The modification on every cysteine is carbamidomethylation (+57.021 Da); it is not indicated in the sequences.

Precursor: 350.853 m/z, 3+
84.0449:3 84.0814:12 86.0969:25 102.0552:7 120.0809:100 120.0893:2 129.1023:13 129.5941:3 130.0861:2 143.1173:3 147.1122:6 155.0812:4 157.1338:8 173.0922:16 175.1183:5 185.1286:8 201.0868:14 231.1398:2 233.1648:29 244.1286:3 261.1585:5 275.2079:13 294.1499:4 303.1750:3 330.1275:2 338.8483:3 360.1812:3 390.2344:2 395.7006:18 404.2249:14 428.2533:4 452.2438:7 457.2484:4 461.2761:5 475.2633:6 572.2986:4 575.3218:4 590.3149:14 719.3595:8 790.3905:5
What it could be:
* FLAEEADKK [99%]
Chemical formula: C47H75N11O16 | Monoisotopic mass: 1049.5393 Da | Explained intensity: 86% | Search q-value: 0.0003 | Protein: Tropomyosin (PSYICH_LOCUS13789, A0A9P0GLQ4) | Taxon: Psylliodes chrysocephalus | Precursor neutral mass: 1049.537 Da | Order not shown by the fragments: none
Annotated peaks: Imm-E-H2O at 84.0449, Imm-K-NH3 at 84.0814, Imm-L/I at 86.0969, Imm-E at 102.0552, Imm-F at 120.0809, y1-H2O at 129.1023, y2-NH3++ at 129.5941, y1-NH3 at 130.0861, y1 at 147.1122, int. LA-CO at 157.1338, int. AE-CO at 173.0922, int. LA at 185.1286, int. AE at 201.0868, y4++ at 231.1398, a2 at 233.1648, int. DK at 244.1286, b2 at 261.1585, y2 at 275.2079, int. AEE at 330.1275, y6++ at 360.1812, y3 at 390.2344, y7++ at 395.7006, y8++ at 452.2438, y4 at 461.2761, y5-H2O at 572.2986, y5 at 590.3149, y6 at 719.3595, y7 at 790.3905

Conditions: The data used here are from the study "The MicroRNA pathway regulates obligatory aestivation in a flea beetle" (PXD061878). Organism: Psylliodes chrysocephalus. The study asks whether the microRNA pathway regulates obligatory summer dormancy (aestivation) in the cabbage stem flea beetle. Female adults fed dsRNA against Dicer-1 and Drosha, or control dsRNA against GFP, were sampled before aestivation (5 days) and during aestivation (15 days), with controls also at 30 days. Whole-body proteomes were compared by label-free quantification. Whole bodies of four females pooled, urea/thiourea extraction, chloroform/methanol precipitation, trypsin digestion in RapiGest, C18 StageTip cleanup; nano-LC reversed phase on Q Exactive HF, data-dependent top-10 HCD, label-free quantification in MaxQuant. Sample conditions: material: whole body, adult females (pool of 4). Digestion was done with trypsin. Fragmented using HCD.